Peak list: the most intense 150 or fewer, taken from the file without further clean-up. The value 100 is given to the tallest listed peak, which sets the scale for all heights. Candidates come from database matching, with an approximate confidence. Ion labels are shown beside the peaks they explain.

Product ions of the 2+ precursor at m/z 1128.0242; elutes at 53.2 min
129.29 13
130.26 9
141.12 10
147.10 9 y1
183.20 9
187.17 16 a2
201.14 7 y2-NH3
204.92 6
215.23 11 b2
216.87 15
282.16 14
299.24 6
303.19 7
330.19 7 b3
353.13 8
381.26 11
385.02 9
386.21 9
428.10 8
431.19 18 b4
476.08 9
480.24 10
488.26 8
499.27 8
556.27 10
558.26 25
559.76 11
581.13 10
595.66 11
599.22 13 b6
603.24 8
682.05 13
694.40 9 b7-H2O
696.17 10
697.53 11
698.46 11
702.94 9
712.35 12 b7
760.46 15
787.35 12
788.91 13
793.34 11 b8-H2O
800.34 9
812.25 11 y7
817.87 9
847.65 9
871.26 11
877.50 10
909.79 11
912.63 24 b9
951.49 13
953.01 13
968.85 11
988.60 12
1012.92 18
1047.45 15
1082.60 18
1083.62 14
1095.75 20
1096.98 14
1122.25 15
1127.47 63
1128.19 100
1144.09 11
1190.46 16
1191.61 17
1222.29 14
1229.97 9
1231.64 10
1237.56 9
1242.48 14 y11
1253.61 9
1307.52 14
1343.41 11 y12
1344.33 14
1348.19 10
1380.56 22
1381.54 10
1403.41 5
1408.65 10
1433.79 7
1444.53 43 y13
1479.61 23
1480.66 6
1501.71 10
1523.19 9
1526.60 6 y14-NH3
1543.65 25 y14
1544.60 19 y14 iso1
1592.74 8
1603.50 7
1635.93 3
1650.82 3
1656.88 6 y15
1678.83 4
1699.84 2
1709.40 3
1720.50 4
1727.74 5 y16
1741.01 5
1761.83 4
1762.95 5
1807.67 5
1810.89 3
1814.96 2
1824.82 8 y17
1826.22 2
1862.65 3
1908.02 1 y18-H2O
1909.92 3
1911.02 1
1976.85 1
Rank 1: LTDTPAIVTTDADEMSTQM(+15.99)AK - 50% or LTDTPAIVTTDADEM(+15.99)STQMAK - 45%

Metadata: Digested with trypsin. MS2 spectra: HCD, acquired on Orbitrap Fusion. Expect fragment mass errors of up to 0.5 m/z.